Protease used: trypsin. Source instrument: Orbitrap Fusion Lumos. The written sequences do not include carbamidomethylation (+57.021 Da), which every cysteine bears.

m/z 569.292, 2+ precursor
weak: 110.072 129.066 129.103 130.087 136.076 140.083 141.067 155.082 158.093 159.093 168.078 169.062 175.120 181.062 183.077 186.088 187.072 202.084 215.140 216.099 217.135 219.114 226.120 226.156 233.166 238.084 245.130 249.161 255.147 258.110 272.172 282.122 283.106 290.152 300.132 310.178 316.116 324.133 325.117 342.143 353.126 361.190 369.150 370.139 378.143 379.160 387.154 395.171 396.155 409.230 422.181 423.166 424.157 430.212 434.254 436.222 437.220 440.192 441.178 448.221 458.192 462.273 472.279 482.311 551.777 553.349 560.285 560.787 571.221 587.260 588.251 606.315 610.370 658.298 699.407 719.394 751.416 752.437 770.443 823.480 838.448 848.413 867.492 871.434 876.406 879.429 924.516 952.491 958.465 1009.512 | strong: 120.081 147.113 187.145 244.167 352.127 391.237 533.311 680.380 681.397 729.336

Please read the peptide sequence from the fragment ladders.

The precursor at m/z 569.292, charge 2+, has a neutral mass of 1136.569 Da.

y series (read from the C-terminus; start 19.018, water plus a proton):
y1 147.113: +128.095 = K
y2 244.167: +97.054 = P
y3 391.237: +147.070 = F
y4 462.273: +71.036 = A
y5 533.311: +71.038 = A
y6 680.380: +147.069 = F
y7 751.416: +71.036 = A
y8 838.448: +87.032 = S
y9 952.491: +114.043 = N
y10 1009.512: +57.021 = G
Beyond the last y ion, up to the whole peptide (MH+): 128.06 = Q

b series from the N-terminal end, starting value H+ (1.007):
b2 186.088: +185.081 = a gap that could be A + N, or G + Q
b3 300.132: +114.044 = N

So the match is QGNSAFAAFPK, and its mass works out to 1136.561 Da.

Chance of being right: 99%
Fragment ions: 147.113 y1+ | 244.167 y2+ | 391.237 y3+ | 462.273 y4+ | 533.311 y5+ | 680.380 y6+ | 751.416 y7+ | 838.448 y8+ | 952.491 y9+ | 1009.512 y10+ | 186.088 b2+ | 300.132 b3+ | 129.103 y1-H2O+ | 130.087 y1-NH3+ | 226.156 y2-H2O+ | 168.078 b2-H2O+ | 169.062 b2-NH3+ | 282.122 b3-H2O+ | 283.106 b3-NH3+ | 369.150 b4-H2O+ | 370.139 b4-NH3+ | 440.192 b5-H2O+ | 441.178 b5-NH3+ | 587.260 b6-H2O+ | 588.251 b6-NH3+ | 658.298 b7-H2O+ | 729.336 b8-H2O+ | 876.406 b9-H2O+ | 158.093 a2+ | 560.285 parent-H2O++ | 202.084 int NS | 217.135 int FP-CO | 219.114 int AF | 245.130 int FP | 290.152 int AFA | 361.190 int AFAA | 437.220 int FAAF | 120.081 Imm-F | 560.787 parent-H2O++ 13C